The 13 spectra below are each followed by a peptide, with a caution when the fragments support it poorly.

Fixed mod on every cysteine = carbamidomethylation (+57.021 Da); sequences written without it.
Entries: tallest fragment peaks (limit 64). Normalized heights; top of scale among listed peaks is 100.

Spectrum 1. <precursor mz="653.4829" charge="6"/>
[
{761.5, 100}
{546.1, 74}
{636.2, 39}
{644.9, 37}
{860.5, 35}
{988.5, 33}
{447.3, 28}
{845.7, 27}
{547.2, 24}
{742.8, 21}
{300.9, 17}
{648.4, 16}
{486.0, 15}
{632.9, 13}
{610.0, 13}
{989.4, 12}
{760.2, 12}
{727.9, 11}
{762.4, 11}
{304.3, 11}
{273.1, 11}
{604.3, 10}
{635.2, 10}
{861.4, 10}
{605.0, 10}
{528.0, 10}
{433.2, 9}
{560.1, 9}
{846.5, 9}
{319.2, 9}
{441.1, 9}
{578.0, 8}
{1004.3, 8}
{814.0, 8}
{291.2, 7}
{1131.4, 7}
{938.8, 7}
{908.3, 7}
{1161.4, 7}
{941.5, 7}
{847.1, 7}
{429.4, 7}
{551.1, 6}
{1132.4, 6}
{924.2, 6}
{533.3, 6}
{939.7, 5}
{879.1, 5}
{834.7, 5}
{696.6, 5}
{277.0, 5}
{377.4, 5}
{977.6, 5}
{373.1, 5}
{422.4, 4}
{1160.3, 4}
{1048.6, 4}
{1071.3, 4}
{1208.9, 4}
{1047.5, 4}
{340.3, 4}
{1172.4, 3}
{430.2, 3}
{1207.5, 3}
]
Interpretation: FQGMSDFQYLAVHTEAGGKHTSMYDKVLMLRPEK selected as M+1
Posterior probability: 25%
Competing matches: FQGMSDFQ(+0.98)YLAVHTEAGGKHTSMYDKVLMLRPEK - 15%; FQ(+0.98)GMSDFQYLAVHTEAGGKHTSMYDKVLMLRPEK - 5%; none of these - 55%
A deamidated peptide is hard to tell from a heavier isotope of the unmodified one.
Peak assignments (top candidate):
y3+: 373.1
b4-NH3+: 447.3
b5-H2O+: 533.3
b5+: 551.1
b11++: 644.9
b6-H2O+: 648.4
y11++: 696.6
b8+: 941.5
y16++: 988.5

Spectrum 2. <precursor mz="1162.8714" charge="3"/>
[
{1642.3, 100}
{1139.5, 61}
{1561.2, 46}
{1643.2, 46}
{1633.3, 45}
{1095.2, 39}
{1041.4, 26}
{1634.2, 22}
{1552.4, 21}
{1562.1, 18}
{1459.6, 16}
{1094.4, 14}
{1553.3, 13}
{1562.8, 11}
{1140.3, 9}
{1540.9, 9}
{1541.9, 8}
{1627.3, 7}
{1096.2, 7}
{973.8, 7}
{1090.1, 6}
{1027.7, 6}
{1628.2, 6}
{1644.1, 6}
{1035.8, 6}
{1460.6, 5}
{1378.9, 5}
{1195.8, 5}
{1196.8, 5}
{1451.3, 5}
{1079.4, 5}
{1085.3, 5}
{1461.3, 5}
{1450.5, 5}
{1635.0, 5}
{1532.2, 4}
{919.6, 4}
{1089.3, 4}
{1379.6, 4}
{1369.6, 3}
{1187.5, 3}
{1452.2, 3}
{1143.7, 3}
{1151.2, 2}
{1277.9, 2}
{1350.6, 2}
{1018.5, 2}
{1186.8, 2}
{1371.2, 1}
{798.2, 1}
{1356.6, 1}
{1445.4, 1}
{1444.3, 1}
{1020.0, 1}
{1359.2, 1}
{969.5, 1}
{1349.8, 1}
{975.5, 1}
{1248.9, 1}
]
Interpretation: VEVEQPHHQLPREGSSSEYSSSSSSPM(+15.99)GVQAR selected as M+1
Posterior probability: 50%
Competing matches: none of these - 50%
Peak assignments:
b19++: 1095.2
b20++: 1139.5
y27++: 1451.3
y14+: 1459.6
y14+ iso1: 1460.6

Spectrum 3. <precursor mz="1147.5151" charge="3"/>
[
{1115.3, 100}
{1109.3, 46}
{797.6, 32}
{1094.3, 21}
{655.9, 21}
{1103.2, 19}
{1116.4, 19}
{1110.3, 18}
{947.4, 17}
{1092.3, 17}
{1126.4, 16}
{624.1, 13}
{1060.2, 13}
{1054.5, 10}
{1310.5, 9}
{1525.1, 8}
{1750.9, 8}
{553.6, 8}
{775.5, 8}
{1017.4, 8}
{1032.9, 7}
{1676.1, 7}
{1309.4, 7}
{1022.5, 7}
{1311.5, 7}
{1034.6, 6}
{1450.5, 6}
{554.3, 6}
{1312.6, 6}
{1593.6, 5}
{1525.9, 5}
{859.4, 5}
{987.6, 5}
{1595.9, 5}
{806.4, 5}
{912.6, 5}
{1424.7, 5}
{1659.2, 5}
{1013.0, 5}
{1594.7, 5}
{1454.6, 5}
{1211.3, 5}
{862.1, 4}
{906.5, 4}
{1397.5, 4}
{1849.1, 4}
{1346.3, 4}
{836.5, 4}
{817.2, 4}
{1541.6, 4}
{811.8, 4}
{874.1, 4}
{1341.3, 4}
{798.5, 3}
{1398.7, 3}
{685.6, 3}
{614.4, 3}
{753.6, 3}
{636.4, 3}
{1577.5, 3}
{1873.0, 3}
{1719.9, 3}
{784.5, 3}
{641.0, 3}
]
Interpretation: S(+79.97)PEPNKTSVLGGGEDGIEPVSPPEGM(+15.99)TEPGHSR
Posterior probability: 70%
Competing matches: SPEPNKTS(+79.97)VLGGGEDGIEPVSPPEGM(+15.99)TEPGHSR - 10%; none of these - 20%
Positional isomers that this scan does not fully resolve.
Peak assignments (top candidate):
b12++: 624.1
y12++: 655.9
y15++: 797.6
y16++: 862.1
y18++: 947.4
b21-H3PO4++: 1017.4
b20++: 1022.5
y32+++ or b11-H3PO4+: 1092.3
precursor-H3PO4+++: 1115.3
y22++: 1126.4
y12+: 1310.5
y12+ iso1: 1311.5
y13+: 1397.5
y13+ iso1: 1398.7
y15+: 1593.6
y15+ iso1: 1594.7

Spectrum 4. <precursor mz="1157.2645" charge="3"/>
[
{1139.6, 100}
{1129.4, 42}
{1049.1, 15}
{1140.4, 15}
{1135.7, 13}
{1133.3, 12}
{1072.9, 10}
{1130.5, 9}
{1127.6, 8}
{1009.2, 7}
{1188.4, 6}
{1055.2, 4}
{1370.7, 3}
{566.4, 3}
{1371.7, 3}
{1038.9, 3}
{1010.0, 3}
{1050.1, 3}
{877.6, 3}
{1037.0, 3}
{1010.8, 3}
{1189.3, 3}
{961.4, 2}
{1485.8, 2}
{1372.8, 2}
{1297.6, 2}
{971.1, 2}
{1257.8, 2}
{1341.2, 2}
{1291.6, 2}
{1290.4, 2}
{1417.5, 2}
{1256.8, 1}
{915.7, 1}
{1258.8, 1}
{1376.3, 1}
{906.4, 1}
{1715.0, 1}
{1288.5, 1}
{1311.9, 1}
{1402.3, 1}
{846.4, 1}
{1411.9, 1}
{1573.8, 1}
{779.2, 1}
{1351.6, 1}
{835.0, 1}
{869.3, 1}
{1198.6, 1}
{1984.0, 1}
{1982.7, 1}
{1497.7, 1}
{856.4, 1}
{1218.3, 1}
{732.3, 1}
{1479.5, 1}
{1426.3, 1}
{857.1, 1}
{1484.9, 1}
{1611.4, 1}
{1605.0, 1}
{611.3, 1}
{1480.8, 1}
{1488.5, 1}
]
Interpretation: CMALAQLLVEQNFPAIAIHRGM(+15.99)AQEERLSR selected as M+1
Posterior probability: 25%
Competing matches: none of these - 75%
Peak assignments:
y18++: 1049.1
b10+: 1129.4
b10+ iso1: 1130.5
y9+: 1135.7
b20++: 1139.6
y12+: 1485.8

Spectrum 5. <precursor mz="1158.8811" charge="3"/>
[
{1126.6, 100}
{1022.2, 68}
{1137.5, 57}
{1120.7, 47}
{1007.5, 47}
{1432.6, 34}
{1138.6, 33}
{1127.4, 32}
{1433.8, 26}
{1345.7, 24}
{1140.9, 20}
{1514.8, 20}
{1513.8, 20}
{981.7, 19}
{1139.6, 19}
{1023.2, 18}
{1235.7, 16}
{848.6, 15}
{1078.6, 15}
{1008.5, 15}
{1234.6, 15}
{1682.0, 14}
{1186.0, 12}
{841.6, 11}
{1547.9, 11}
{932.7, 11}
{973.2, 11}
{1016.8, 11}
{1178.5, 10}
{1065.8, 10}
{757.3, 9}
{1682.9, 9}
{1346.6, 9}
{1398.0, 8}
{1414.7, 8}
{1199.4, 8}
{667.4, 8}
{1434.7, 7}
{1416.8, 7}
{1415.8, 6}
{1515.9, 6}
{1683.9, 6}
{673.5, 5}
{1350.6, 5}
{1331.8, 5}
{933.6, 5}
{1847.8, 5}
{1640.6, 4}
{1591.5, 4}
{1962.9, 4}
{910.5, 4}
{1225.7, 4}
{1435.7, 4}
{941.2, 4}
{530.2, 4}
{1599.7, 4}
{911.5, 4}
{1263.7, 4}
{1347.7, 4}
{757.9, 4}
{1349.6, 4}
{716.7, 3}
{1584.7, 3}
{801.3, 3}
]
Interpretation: VPGQGLENRGEPPTPPS(+79.97)PAPAPAVAPGGSSESSSGR
Posterior probability: 85%
Competing matches: none of these - 15%
Molecular formula: C143H229N44O55P; Order taken from the database: V1-E7, N8-E11, P12-T14, P15-S17, P22-V24, G27-R36
Peak assignments:
y15++: 673.5
y19++: 841.6
b17-H3PO4++: 848.6
y10+: 910.5
b19-H3PO4++: 932.7
b19++: 981.7
y11+: 1007.5
b21-H3PO4++: 1016.8
y22++: 1022.2
b21++: 1065.8
y12+: 1078.6
y25-H3PO4++ or y24++: 1120.7
precursor-H3PO4+++: 1126.6
b11+: 1137.5
b11+ iso1: 1138.6
b25-H3PO4++: 1186.0
b24++: 1199.4
b12+ or b25++: 1234.6
y15+: 1345.7
y15+ iso1: 1346.6
y29++: 1398.0
b14-H2O+: 1414.7
y16+: 1416.8
b14+: 1432.6
b14+ iso1: 1433.8
y17+: 1513.8
y17+ iso1: 1514.8
y18+: 1584.7

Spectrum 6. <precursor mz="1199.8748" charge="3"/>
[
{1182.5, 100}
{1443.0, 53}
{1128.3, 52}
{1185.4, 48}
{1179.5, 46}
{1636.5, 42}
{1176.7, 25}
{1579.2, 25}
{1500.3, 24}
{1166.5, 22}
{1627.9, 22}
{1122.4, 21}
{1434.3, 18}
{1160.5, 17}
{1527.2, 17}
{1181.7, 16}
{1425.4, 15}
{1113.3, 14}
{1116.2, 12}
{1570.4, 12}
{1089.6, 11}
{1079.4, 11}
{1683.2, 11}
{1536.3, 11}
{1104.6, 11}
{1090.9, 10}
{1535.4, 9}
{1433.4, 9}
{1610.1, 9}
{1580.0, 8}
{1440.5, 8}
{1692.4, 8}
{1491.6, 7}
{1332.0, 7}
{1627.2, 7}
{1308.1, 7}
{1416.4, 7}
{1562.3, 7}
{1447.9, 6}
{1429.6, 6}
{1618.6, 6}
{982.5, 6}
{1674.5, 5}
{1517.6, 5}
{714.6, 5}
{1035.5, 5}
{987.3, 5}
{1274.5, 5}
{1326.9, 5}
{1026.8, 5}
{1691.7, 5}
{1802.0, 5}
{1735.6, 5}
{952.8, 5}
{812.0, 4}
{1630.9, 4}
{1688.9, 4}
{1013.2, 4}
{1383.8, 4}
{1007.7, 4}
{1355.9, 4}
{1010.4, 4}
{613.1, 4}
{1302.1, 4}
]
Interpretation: unknown

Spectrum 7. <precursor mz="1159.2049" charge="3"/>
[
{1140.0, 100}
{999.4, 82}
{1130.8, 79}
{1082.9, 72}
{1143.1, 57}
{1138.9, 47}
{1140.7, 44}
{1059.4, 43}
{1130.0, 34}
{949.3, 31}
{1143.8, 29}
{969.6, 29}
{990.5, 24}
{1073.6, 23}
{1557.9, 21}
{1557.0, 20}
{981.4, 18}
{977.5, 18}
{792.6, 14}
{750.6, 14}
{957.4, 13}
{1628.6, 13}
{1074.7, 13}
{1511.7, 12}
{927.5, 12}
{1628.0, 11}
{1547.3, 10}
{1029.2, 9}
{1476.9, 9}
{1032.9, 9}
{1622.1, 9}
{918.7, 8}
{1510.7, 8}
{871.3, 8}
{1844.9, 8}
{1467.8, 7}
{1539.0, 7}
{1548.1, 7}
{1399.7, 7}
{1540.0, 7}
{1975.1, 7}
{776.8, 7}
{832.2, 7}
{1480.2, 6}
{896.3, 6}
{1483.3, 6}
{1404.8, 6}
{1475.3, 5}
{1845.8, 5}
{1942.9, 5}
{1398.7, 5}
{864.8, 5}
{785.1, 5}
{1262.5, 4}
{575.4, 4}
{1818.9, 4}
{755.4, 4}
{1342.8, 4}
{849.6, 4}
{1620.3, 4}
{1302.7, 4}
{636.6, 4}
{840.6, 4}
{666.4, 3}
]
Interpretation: unidentified

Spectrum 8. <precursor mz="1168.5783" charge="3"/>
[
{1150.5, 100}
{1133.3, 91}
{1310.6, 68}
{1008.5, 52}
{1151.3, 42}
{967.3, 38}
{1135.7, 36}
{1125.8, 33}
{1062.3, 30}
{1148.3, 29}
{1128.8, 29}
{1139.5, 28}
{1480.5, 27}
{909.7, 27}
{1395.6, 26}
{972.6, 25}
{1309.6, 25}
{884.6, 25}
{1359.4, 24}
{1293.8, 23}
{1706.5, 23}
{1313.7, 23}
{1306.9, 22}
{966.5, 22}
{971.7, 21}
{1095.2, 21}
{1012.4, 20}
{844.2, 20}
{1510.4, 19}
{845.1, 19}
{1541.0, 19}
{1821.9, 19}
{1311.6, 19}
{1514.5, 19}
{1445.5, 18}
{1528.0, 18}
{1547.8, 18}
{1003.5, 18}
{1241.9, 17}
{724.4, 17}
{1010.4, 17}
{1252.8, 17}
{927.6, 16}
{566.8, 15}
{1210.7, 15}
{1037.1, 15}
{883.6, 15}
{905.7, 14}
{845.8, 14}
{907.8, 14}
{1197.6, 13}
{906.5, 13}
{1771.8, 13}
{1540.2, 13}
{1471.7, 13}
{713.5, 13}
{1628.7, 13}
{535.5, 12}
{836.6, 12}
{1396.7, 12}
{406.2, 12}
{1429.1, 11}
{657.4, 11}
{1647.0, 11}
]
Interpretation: DVM(+15.99)LENYRNLASLAGISCFDLSIISMLEQGK
Posterior probability: 20%
Competing matches: HSETSATALMVAAGRGFASQVEQLISM(+15.99)GANVHSK selected as M+2 - 10%; none of these - 70%
The evidence is split between these peptides.
Peak assignments (top candidate):
y8+: 905.7
b18-H2O++: 1003.5
b18++: 1012.4
y13+: 1480.5

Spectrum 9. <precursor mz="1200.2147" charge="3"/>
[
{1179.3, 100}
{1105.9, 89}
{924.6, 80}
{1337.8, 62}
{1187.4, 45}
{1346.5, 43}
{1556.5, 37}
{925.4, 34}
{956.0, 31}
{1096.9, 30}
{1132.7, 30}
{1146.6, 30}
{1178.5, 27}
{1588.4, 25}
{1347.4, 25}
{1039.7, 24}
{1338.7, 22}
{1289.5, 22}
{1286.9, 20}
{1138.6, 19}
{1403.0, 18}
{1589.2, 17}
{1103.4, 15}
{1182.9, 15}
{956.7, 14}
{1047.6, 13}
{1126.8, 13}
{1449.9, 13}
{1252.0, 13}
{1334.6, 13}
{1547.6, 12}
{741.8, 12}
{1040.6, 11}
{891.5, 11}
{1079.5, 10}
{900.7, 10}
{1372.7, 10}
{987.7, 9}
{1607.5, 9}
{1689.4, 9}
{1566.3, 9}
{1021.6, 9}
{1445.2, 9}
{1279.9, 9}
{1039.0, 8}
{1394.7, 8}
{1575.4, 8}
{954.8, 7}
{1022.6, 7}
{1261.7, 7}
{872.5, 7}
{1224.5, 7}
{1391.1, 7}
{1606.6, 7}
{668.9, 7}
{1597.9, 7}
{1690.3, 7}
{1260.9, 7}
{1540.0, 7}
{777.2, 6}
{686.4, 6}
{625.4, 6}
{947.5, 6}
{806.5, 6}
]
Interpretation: SVSLTCM(+15.99)INGFYPSDISVEWEKN(+0.98)GKAEDNYK
Posterior probability: 70%
Competing matches: SVSLTCM(+15.99)INGFYPSDISVEWEKNGKAEDN(+0.98)YK - 15%; none of these - 15%
Positional isomers that this scan does not fully resolve.
Peak assignments (top candidate):
y12++: 741.8
b7-H2O+: 777.2
y13++: 806.5
y8+: 924.6
y8+ iso1: 925.4
y16++: 956.0
b10+: 1079.5
y19++: 1105.9
y20++: 1187.4
y21++: 1260.9
y22++: 1289.5
y23++: 1346.5
y24++: 1403.0
y26++: 1556.5
b28++: 1588.4
y27-H2O++: 1597.9
y27++: 1606.6

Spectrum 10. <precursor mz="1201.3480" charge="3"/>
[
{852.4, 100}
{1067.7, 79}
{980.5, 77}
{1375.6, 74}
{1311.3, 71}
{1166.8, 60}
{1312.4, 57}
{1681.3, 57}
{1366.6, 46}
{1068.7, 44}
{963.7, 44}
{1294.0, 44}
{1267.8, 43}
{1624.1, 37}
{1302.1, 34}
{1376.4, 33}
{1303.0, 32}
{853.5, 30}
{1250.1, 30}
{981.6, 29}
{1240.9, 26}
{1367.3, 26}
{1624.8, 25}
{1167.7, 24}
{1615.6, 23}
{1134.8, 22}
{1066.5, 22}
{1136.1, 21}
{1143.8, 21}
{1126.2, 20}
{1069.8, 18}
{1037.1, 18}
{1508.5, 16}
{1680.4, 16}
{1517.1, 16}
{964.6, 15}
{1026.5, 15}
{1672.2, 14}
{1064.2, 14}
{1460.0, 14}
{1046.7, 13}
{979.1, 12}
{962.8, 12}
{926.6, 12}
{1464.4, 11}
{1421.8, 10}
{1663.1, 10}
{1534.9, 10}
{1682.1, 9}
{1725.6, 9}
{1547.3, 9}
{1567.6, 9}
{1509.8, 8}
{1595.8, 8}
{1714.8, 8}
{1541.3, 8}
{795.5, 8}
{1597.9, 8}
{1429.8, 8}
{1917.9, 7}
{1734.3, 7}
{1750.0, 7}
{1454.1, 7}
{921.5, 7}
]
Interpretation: unassigned

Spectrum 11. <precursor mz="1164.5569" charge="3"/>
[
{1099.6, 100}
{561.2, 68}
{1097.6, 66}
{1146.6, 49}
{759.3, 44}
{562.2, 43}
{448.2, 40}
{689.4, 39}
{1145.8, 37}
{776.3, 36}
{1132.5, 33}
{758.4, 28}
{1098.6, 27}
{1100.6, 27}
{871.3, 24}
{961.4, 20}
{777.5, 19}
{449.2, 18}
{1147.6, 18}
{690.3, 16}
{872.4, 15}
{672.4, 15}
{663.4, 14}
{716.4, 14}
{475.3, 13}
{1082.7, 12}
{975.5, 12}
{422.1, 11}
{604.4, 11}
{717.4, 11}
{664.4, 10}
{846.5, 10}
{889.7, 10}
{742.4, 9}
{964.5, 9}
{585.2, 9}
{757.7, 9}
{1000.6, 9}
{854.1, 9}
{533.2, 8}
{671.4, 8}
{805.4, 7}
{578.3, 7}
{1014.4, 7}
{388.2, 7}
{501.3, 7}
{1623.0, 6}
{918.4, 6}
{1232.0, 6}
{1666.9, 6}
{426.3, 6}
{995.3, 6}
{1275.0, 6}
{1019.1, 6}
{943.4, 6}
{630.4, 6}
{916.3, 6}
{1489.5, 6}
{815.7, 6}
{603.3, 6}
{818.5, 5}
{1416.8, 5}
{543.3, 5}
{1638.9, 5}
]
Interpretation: unidentified

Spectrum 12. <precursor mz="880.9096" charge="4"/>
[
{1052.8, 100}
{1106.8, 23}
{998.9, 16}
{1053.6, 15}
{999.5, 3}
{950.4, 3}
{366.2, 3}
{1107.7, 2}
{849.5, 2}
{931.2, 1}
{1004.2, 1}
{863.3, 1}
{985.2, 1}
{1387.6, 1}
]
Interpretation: TDEDAVLMDGMTESDTASVNENGLVTVADYISR selected as M+2
Posterior probability: 40%
Competing matches: TDEDAVLMDGMTESDTASVNEN(+0.98)GLVTVADYISR selected as M+1 - 15%; none of these - 45%
A deamidated peptide is hard to tell from a heavier isotope of the unmodified one.
Peak assignments (top candidate):
b21++: 1106.8

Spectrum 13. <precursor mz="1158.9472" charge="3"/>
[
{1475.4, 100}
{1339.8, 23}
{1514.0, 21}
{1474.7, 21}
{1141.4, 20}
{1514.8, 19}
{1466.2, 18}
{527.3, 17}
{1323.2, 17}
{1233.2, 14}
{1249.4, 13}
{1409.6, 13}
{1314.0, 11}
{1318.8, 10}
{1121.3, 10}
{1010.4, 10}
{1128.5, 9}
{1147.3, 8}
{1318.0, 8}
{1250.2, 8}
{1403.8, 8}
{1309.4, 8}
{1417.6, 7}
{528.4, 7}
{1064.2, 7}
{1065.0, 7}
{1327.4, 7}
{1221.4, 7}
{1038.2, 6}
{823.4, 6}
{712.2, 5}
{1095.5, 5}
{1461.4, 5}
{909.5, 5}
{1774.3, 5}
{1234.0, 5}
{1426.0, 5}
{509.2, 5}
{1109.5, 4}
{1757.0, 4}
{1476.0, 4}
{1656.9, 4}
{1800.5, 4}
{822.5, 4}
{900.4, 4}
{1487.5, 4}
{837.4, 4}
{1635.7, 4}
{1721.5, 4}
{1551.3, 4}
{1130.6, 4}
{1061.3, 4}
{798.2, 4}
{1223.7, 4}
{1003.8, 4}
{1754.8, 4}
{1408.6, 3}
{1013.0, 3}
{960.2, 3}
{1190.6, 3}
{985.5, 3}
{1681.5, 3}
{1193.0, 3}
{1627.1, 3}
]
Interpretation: NGIYPLTAFGLPRPQ(+0.98)QPQQEEVTSPVVPPSVK
Posterior probability: 35%
Competing matches: NGIYPLTAFGLPRPQQ(+0.98)PQQEEVTSPVVPPSVK - 20%; NGIYPLTAFGLPRPQQPQ(+0.98)QEEVTSPVVPPSVK - 10%; NGIYPLTAFGLPRPQQPQQ(+0.98)EEVTSPVVPPSVK - 10%; none of these - 25%
Positional isomers that this scan does not fully resolve.
Peak assignments (top candidate):
y5+: 527.3
y5+ iso1: 528.4
y8+: 822.5
y9+: 909.5
y10+: 1010.4
y19++: 1038.2
y11+: 1109.5
b11+: 1147.3
b22++: 1233.2
y23++: 1249.4
y24-H2O++: 1314.0
b24-H2O++: 1318.0
b24-NH3++: 1318.8
y24++: 1323.2
y26++: 1409.6
b27++: 1474.7
y28++ or b28-H2O++: 1514.0
b16+: 1754.8

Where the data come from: Taxonomy: Homo sapiens. The enzyme used for digestion was trypsin. Fragment tolerance: 0.5 m/z.